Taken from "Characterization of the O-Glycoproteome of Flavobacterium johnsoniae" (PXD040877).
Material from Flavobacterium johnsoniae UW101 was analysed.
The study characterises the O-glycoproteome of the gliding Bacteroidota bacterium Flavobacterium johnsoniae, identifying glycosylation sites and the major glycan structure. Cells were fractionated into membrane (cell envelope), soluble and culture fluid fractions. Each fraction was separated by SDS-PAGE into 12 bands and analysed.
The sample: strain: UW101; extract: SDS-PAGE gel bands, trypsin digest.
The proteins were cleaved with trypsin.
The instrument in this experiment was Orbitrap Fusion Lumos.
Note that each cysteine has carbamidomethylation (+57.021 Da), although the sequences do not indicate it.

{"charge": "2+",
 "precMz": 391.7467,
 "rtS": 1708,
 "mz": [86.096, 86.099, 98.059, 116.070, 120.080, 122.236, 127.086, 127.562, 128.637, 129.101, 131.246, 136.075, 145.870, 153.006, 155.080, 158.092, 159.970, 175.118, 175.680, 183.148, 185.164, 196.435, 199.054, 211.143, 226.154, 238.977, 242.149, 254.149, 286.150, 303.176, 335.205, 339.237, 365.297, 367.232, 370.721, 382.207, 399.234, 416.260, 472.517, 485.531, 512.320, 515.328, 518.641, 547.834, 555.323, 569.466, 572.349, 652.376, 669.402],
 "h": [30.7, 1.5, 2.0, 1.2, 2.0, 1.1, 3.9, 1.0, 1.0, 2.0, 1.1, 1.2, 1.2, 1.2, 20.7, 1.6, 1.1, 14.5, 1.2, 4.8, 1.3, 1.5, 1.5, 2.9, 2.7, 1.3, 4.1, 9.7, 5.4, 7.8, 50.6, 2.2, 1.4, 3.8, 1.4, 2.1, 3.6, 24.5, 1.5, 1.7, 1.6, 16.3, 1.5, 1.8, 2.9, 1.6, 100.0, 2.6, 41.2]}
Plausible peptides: {"IPGVLQR": "moderate, 80%", "LPGVLQR": "very low, 20%"}
Leucine and isoleucine cannot be told apart here.
Measured neutral mass: 781.479 Da
Marked peaks for the leading candidate:
imm. L/I 86.096
PG-CO internal 127.086
PG internal 155.080
y1-NH3 158.092
y1 175.118
a2 183.148
b2 211.143
LQ internal 242.149
PGV internal 254.149
y2-NH3 286.150
y2 303.176
y6 2+ 335.205
a4 339.237
b4 367.232
y3-NH3 399.234
y3 416.260
y4 515.328
y5-NH3 555.323
y5 572.349
y6-NH3 652.376
y6 669.402